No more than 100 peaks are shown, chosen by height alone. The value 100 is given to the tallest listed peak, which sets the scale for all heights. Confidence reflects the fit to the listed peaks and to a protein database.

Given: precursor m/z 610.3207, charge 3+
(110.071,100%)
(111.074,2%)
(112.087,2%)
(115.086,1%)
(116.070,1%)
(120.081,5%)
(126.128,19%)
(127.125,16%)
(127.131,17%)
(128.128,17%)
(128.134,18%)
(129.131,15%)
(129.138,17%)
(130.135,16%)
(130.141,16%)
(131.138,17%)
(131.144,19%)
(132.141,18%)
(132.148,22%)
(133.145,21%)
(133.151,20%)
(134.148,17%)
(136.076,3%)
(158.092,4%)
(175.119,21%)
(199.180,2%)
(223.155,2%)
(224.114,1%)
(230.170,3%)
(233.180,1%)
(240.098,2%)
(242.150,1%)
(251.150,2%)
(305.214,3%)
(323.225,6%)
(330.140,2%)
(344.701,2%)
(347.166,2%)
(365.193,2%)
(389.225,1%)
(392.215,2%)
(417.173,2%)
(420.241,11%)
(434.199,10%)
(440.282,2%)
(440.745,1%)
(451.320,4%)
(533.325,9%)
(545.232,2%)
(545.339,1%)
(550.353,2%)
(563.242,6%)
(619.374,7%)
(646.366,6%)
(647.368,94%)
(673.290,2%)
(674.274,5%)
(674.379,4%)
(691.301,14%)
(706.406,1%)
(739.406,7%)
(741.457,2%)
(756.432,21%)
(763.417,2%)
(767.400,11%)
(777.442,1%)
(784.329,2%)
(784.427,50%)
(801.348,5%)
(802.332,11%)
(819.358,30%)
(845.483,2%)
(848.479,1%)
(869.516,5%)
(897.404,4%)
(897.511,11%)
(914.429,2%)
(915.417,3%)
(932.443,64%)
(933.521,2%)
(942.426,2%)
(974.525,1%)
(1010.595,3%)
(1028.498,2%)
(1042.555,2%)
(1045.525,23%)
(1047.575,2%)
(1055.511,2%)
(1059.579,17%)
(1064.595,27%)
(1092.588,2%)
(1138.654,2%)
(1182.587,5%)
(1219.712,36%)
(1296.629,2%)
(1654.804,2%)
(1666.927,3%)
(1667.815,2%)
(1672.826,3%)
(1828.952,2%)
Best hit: (+304.21)-DLNHLLQQESGN(+0.98)R 0.99
PTMs: a TMTpro tag on the N-terminus and deamidation on N12
Calculated monoisotopic mass: 1827.9400 Da
Mass error: +0.2 ppm
Intensity explained: 83%
Bonds covered: 11 of 12
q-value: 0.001
Observed mass: 1827.940 Da
Residues the ladder does not order: G11-N12
Peak labels:
110.071	imm H
111.074	imm H+i
112.087	imm R-NH3
126.128	reporter ion
127.125	reporter ion
127.131	reporter ion
128.128	reporter ion
128.134	reporter ion
129.131	reporter ion
129.138	reporter ion
130.135	reporter ion
130.141	reporter ion
131.138	reporter ion
131.144	reporter ion
132.141	reporter ion
132.148	reporter ion
133.145	reporter ion
133.151	reporter ion
134.148	reporter ion
158.092	y_1-NH3
175.119	y_1
223.155	internal-HL-CO
242.150	internal-LQ
251.150	internal-HL
305.214	whole tag
330.140	y_3-NH3
347.166	y_3
365.193	internal-LNH
417.173	y_4-NH3
420.241	b_1
434.199	y_4
440.745	b_5-NH3^2
533.325	b_2
545.232	y_5-H2O
563.242	y_5
619.374	a_3
647.368	b_3
673.290	y_6-H2O
674.274	y_6-NH3
691.301	y_6
756.432	a_4
767.400	b_4-NH3
784.427	b_4
801.348	y_7-H2O
802.332	y_7-NH3
819.358	y_7
869.516	a_5
897.511	b_5
914.429	y_8-H2O
915.417	y_8-NH3
932.443	y_8
1010.595	b_6
1028.498	y_9-NH3
1045.525	y_9
1138.654	b_7
1182.587	y_10
1296.629	y_11
1828.952	p

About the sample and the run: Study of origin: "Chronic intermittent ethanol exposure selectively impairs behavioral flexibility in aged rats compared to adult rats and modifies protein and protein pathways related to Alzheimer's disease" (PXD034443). The material is from Rattus norvegicus. Recorded for this sample: material: hippocampus; time: young adult (8 weeks old at start); tmt mix: ethanol gavage and water gavage rats; fraction: 21. The enzyme used for digestion was trypsin. Analysis was carried out on Q Exactive HF.